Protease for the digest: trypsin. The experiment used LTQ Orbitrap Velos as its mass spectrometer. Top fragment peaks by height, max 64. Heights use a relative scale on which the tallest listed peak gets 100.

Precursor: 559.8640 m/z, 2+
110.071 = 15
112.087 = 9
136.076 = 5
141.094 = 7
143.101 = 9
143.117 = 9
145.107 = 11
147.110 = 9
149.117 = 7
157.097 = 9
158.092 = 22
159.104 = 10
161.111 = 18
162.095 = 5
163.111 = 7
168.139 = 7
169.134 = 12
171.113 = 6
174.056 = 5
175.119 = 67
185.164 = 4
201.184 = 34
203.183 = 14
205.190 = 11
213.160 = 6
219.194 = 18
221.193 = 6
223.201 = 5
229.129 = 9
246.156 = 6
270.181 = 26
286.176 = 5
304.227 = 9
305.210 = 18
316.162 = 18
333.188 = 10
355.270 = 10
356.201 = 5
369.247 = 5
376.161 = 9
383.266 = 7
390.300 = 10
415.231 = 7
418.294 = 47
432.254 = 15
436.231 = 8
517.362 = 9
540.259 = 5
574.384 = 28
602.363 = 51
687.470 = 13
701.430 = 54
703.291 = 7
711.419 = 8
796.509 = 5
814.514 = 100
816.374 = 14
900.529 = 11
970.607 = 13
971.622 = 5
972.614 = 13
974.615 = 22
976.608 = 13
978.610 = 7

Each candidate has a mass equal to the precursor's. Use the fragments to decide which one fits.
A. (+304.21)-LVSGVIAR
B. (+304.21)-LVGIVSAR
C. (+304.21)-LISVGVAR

Option B: (+304.21)-LVGIVSAR. Matched ions (b and y): 6 for A, 10 for B and 4 for C.

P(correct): 0.99
Assignments:
m/z 175.119: y1+
m/z 246.156: y2+
m/z 333.188: y3+
m/z 432.254: y4+
m/z 602.363: y6+
m/z 701.430: y7+
m/z 418.294: b1+
m/z 517.362: b2+
m/z 574.384: b3+
m/z 687.470: b4+
m/z 158.092: y1-NH3+
m/z 229.129: y2-NH3+
m/z 316.162: y3-NH3+
m/z 415.231: y4-NH3+
m/z 390.300: a1+
m/z 270.181: int. VGI
m/z 369.247: int. VGIV
m/z 112.087: R-NH3 immonium
m/z 305.210: tag ion